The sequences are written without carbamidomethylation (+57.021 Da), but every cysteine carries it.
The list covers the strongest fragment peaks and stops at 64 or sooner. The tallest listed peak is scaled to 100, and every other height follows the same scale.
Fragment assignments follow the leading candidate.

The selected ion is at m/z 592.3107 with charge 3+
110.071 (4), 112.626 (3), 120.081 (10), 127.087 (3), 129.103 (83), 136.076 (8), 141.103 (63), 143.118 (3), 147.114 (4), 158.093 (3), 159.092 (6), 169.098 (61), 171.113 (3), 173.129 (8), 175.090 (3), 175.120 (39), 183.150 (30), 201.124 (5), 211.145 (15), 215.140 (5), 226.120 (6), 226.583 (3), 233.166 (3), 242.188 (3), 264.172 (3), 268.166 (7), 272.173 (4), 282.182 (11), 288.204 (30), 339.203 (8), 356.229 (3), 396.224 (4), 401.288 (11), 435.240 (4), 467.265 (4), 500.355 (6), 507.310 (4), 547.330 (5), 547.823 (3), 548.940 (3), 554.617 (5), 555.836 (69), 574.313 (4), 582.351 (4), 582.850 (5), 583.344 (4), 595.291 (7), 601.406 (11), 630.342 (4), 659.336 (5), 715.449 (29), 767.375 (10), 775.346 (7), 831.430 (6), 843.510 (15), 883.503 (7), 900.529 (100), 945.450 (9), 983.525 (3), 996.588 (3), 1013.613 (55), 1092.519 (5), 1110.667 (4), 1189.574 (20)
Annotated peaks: y(1) +R at 175.120, y(2) +L at 288.204, y(7) at 775.346, y(9) +GI at 945.450, y(10) +F at 1092.519, y(11) +P at 1189.574, y(11)^2 at 595.291, y(12)^2 +K at 659.336, y(14)^2 +TD at 767.375, y(15)^2 +K at 831.430, y(15)^3 at 554.617, b(2) +IK at 242.188, y(1)-17 at 158.093, imm(F) at 120.081
Match: IKTDKPFGIN[Ammonia-loss]GSMDLR
Est. probability: 0.65
Competing matches: n/a
Measured neutral mass: 1773.910 Da

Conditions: This one is from Arabidopsis thaliana. The sample: strain: Col-0; genotype: wild type; treatment: 15N metabolic labelling. Proteins were cut into peptides with trypsin. Instrument and fragmentation method: Orbitrap Exploris 240, HCD.